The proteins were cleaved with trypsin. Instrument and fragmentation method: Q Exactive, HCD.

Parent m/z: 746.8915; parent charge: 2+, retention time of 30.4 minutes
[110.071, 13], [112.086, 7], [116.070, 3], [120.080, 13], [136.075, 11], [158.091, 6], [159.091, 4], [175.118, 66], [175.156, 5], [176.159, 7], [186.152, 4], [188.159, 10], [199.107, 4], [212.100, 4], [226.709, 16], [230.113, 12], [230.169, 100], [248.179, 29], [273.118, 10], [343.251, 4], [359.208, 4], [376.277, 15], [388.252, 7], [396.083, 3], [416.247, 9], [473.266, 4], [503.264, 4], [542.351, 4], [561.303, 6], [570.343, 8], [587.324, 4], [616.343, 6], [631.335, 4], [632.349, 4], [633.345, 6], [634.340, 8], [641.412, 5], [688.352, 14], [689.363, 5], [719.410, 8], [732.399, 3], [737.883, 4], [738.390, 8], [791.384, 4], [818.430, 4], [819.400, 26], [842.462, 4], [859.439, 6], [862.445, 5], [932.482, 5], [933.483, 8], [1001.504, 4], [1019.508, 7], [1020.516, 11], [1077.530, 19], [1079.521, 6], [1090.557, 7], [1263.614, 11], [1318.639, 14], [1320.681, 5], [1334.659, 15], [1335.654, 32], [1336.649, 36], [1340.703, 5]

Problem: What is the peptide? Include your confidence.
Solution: [TMT6plex]-WGSAGMISAIDR (secure)

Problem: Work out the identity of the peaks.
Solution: 175.12 [y1], 561.30 [y5], 862.45 [y8], 933.48 [y9], 1020.52 [y10], 1077.53 [y11], 416.25 [b1], 473.27 [b2], 631.34 [b4], 688.35 [b5], 819.40 [b6], 932.48 [b7], 1019.51 [b8], 1090.56 [b9], 1318.64 [b11], 158.09 [y1-NH3], 273.12 [y2-NH3], 1001.50 [b8-H2O], 388.25 [a1], 737.88 [precursor-H2O++], 738.39 [precursor-NH3++], 112.09 [imm(R-NH3)], 159.09 [imm(W)], 230.17 [intact tag], 689.36 [b5 13C]

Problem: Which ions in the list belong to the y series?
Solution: y1, y5, y8, y9, y10 and y11.

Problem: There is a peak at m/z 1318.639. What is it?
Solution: The ion b11 accounts for m/z 1318.639: the first 11 residues (WGSAGMISAID), charge 1+.

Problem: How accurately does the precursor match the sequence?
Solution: Calculation gives m/z 746.8926, hence an error of -1.5 ppm.